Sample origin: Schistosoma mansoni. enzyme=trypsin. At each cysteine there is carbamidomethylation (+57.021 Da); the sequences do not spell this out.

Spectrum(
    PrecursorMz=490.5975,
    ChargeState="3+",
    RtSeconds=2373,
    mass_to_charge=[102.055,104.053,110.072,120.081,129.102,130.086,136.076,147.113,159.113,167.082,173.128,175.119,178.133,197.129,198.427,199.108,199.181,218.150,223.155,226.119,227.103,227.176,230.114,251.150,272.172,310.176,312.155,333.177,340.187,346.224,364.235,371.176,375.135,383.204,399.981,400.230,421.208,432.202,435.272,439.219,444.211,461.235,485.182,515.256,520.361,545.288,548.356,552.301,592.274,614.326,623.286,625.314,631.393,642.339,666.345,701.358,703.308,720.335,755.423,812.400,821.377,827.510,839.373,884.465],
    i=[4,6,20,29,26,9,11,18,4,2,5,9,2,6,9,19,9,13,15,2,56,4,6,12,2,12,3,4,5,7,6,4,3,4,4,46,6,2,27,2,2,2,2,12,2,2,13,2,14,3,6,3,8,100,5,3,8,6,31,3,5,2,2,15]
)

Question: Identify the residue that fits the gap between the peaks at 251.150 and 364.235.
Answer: Taking the difference yields 113.085, in agreement with leucine or isoleucine (L/I), residue mass 113.084.

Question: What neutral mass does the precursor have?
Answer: Multiplying (m/z − 1.00728) by 3 gives a neutral mass of 1468.771 Da.

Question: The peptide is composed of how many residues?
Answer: Residues: 13.

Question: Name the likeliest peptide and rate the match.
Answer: HIIALTTQMQDAK, probability 99%

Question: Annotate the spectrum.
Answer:
| m/z | ion |
|---|---|
| 435.272 | b4 |
| 129.102 | y1-H2O |
| 110.072 | imm(H) |
| 147.113 | y1 |
| 223.155 | a2 |
| 592.274 | y5 |
| 218.150 | y2 |
| 548.356 | b5 |
| 251.150 | b2 |
| 130.086 | y1-NH3 |
| 703.308 | y6-NH3 |
| 631.393 | b6-H2O |
| 346.224 | b3-H2O |
| 364.235 | b3 |
| 720.335 | y6 |
| 104.053 | imm(M) |
| 821.377 | y7 |
| 333.177 | y3 |
| 375.135 | int MQD |
| 461.235 | y4 |
| 520.361 | a5 |
| 444.211 | y4-NH3 |